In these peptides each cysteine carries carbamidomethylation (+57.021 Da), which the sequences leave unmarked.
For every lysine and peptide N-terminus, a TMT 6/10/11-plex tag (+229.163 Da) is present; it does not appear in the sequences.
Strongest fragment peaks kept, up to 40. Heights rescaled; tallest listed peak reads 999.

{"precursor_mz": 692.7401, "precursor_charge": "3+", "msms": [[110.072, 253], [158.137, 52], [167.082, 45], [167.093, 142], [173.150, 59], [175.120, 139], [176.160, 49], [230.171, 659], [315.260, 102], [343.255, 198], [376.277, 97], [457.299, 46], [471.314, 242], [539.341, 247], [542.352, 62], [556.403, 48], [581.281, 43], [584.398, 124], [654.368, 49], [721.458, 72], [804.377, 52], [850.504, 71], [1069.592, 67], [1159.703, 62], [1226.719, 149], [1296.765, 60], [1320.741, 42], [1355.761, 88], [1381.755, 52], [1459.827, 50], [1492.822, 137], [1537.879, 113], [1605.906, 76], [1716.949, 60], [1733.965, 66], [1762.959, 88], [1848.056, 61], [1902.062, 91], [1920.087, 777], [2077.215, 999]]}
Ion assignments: 376.277: y1+ +K, 539.341: y2+ +Y, 654.368: y3+ +D, 1226.719: y6+ +SQK, 1355.761: y7+ +E, 1492.822: y8+ +H, 1605.906: y9+ +L, 1733.965: y10+ +Q, 343.255: b1+ +L, 471.314: b2+ +Q, 584.398: b3+ +L, 721.458: b4+ +H, 850.504: b5+ +E, 1537.879: b9+, 1716.949: y10-NH3+, 315.260: a1+, 556.403: a3+, 110.072: imm H, 230.171: whole tag
Leading candidate: LQLHESQKDYK - 99%
Formula: C85[13C]12H157N20[15N]3O26; Calculated mass: 2075.1984 Da; Precursor error: +0.0 ppm; Organism: Homo sapiens; Precursor neutral mass: 2075.198 Da

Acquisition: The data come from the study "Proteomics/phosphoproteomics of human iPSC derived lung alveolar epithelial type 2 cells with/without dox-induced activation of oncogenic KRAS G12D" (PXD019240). Organism: Homo sapiens. Recorded for this sample: strain: iPSC line with NKX2-1 GFP and SFTPC tdTomato reporters; material: iPSC-derived alveolar epithelial type 2 cells; genotype: doxycycline-inducible KRAS G12D in AAVS1; extract: whole proteome; tmt mix: doxycycline vs vehicle. The digestion used trypsin. MS instrument: Q Exactive HF-X. Fragment peaks have been charge-reduced to 1+ wherever their charge could be determined.